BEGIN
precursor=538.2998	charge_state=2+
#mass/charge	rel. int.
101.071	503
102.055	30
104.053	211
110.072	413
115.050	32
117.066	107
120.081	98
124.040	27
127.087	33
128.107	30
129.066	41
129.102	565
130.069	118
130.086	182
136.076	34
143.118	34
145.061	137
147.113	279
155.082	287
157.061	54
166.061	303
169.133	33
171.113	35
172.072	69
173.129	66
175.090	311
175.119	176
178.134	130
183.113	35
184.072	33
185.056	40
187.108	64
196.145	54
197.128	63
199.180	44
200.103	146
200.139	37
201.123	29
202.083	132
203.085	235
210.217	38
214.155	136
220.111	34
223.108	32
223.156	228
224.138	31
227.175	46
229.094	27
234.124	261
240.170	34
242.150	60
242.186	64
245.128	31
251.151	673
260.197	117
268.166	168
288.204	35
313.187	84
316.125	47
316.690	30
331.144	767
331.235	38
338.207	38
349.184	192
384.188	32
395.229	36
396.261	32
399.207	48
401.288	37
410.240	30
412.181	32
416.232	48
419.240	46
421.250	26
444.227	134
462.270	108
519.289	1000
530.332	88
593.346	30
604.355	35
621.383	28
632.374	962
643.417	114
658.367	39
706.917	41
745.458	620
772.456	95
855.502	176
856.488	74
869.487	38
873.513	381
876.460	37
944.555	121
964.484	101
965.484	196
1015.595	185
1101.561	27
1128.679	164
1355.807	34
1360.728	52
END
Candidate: MAQILGLSSR
Chance of being right: 99%
Runners-up: none in contention
Modifications: none | Elemental formula: C45H82N14O14S | Calculated mass: 1074.5856 Da | Mass error: -0.5 ppm | Matched intensity: 50% | Bonds covered: 8 of 9 | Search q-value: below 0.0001 | From protein: Maltose-6'-phosphate glucosidase (glvA, P54716) | Organism: Bacillus subtilis | Observed mass: 1074.585 Da | Residues the ladder does not order: none
Interpreted peaks: Imm-Q (101.071) | Imm-M (104.053) | internal-LG-CO (143.118) | internal-LG (171.113) | internal-LS-CO (173.129) | a2 (175.090) | y1 (175.119) | internal-LS-H2O (183.113) | internal-IL-CO (199.180) | internal-AQ (200.103) | internal-LS (201.123) | b2 (203.085) | internal-QI-CO (214.155) | internal-IL (227.175) | internal-QI (242.150) | y2-NH3 (245.128) | internal-AQI (313.187) | y6++ (316.690) | b3 (331.144) | y3 (349.184) | a4 (416.232) | b4 (444.227) | y4 (462.270) | y5 (519.289) | y6 (632.374) | y7 (745.458) | y8-H2O (855.502) | y8-NH3 (856.488) | y8 (873.513) | y9 (944.555)

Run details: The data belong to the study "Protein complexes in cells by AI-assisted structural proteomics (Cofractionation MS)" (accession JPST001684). Species of origin: Bacillus subtilis subsp. subtilis str. 168. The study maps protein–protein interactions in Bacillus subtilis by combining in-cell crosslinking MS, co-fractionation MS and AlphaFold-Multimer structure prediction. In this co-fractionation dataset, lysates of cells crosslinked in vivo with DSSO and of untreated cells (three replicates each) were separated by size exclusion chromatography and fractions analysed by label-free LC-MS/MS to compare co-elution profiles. Enzyme used for proteolysis: trypsin. What were the spectra measured on? Q Exactive.